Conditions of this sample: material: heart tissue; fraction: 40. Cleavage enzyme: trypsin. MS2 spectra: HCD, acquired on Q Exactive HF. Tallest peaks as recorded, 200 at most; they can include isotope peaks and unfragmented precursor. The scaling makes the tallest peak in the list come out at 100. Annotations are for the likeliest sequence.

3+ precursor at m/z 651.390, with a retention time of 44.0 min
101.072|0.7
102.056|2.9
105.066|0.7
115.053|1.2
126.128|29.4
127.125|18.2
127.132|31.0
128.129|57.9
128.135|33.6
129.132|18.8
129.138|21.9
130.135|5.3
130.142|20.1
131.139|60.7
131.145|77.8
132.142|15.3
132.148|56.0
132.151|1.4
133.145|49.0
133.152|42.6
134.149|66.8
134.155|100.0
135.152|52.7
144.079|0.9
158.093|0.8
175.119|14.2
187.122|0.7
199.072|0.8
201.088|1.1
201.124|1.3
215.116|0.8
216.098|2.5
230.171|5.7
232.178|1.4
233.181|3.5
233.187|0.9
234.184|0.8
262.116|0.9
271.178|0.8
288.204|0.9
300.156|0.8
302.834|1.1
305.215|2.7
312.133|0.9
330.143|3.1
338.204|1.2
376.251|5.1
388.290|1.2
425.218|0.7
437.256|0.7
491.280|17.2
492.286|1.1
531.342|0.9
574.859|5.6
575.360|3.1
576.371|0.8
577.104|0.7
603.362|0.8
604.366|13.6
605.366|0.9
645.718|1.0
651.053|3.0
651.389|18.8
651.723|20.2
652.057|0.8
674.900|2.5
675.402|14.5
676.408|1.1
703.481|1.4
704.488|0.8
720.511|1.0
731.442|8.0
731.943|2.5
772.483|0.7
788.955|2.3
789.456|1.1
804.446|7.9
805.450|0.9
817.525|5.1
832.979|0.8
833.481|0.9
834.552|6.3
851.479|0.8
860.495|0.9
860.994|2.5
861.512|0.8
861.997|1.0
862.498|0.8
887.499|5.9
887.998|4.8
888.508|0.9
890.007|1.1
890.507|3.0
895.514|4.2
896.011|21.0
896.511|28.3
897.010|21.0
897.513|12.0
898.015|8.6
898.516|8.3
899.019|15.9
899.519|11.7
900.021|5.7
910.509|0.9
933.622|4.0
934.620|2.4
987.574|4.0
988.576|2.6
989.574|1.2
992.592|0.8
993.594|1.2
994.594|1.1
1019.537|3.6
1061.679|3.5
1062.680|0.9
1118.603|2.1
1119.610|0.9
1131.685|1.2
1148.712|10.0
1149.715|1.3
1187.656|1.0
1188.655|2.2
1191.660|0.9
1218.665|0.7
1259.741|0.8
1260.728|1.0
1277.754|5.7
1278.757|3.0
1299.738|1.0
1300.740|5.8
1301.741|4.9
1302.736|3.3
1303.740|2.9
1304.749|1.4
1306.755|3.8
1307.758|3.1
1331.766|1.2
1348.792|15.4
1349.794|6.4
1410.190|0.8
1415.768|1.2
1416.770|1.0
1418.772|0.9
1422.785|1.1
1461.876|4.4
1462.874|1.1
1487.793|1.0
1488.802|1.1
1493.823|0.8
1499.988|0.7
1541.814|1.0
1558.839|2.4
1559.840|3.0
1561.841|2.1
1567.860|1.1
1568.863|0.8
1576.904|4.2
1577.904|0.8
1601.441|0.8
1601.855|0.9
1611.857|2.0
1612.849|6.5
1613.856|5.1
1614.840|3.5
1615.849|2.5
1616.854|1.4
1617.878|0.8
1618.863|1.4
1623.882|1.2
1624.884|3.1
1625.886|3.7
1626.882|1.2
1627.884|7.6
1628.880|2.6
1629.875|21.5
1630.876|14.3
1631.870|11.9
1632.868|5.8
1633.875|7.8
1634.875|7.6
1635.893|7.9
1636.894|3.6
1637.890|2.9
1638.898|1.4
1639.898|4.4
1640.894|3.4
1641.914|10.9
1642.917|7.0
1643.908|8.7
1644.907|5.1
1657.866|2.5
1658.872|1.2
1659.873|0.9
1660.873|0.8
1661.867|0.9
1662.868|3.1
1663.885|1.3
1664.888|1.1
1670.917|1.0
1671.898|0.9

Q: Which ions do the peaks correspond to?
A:
175.119 y1 +R
288.204 y2 +L
720.511 y3 +K[TMTpro]
834.552 y4 +N
933.622 y5 +V
1061.679 y6 +Q
531.342 y6++
1148.712 y7 +S
574.859 y7++
1277.754 y8 +E
1348.792 y9 +A
674.900 y9++
1461.876 y10 +I
731.442 y10++
1576.904 y11 +D
788.955 y11++
376.251 b1 +[TMTpro]-A
491.280 b2 +D
604.366 b3 +I
675.402 b4 +A
804.446 b5 +E
1019.537 b7 +SQ
1118.603 b8 +V
832.979 b10++ +NK[TMTpro]
158.093 y1-NH3
271.178 y2-NH3
703.481 y3-NH3
817.525 y4-NH3
1131.685 y7-NH3
1259.741 y8-H2O
1260.728 y8-NH3
1331.766 y9-NH3
576.371 a3
645.718 precursor-NH3+++
651.389 precursor+++
201.088 internal-AE
216.098 internal-SQ
300.156 internal-DIA
101.072 Imm-Q
102.056 Imm-E
305.215 whole tag
126.128 tag reporter
127.125 tag reporter
127.132 tag reporter
128.129 tag reporter
128.135 tag reporter
129.132 tag reporter
129.138 tag reporter
130.135 tag reporter
130.142 tag reporter
131.139 tag reporter
131.145 tag reporter
132.142 tag reporter
132.148 tag reporter
132.151 tag reporter
133.145 tag reporter
133.152 tag reporter
134.149 tag reporter
134.155 tag reporter
135.152 tag reporter
492.286 b2 13C
575.360 y7++ 13C
605.366 b3 13C
651.723 precursor+++ 13C
652.057 precursor+++ 13C2
676.408 b4 13C
704.488 y3-NH3 13C
731.943 y10++ 13C
789.456 y11++ 13C
805.450 b5 13C
833.481 b10++ 13C
934.620 y5 13C
1062.680 y6 13C
1119.610 b8 13C
1149.715 y7 13C
1278.757 y8 13C
1349.794 y9 13C
1462.874 y10 13C
1577.904 y11 13C

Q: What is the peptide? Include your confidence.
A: [TMTpro]-ADIAESQVNK[TMTpro]LR, 99%

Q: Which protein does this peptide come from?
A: Myosin-2 (Myh2, G3UW82), residues 1917 to 1928 (other genes whose proteins hold it: 7).

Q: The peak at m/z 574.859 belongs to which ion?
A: The identity of the m/z 574.859 peak is y7++: the last 7 residues (SQVNKLR), charge 2+.

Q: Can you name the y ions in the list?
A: y1, y2, y3, y4, y5, y6, y7, y8, y9, y10 and y11.

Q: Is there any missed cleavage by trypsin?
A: 1 missed, following K10.